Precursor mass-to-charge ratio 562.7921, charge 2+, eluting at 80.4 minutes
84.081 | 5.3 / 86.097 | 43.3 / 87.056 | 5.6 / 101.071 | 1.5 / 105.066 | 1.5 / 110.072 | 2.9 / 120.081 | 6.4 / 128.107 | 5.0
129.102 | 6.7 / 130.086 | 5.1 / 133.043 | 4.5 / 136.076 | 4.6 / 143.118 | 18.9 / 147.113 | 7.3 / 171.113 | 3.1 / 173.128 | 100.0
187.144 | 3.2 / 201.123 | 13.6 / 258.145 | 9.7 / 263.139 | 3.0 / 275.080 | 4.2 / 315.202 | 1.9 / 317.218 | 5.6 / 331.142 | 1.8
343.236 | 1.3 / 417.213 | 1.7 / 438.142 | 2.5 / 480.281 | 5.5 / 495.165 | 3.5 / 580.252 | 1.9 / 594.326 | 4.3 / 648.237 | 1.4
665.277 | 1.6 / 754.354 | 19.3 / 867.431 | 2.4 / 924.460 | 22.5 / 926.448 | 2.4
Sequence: SIGIC(+57.02)NYGIK
Estimated confidence: 99%
Other possibilities: none in contention
Modified residues: carbamidomethylation on C5
Calculated monoisotopic mass: 1123.5696 Da
Precursor mass error: +0.1 ppm
Explained intensity: 89%
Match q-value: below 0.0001
Residues the ladder does not order: S1-I2, G8-I9
Annotation: 84.08 (imm(K-NH3)), 86.10 (imm(L/I)), 87.06 (imm(N)), 129.10 (y1-H2O), 130.09 (y1-NH3), 133.04 (imm(C(cam))), 136.08 (imm(Y)), 143.12 (int(IG-CO)), 147.11 (y1), 171.11 (int(IG)), 173.13 (a2), 201.12 (b2), 258.15 (b3), 275.08 (int(C(+57.02)N)), 317.22 (y3), 331.14 (int(GIC(+57.02))), 438.14 (int(C(+57.02)NY)), 480.28 (y4), 495.17 (int(C(+57.02)NYG)), 594.33 (y5), 754.35 (y6), 867.43 (y7), 924.46 (y8)

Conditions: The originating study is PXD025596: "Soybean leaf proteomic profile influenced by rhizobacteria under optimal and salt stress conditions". Derived from Glycine max. Recorded for this sample: material: leaf; setting: growth chamber, vermiculite; time: 28 days after planting. Proteins were proteolysed with trypsin. The spectra were recorded on Q Exactive HF.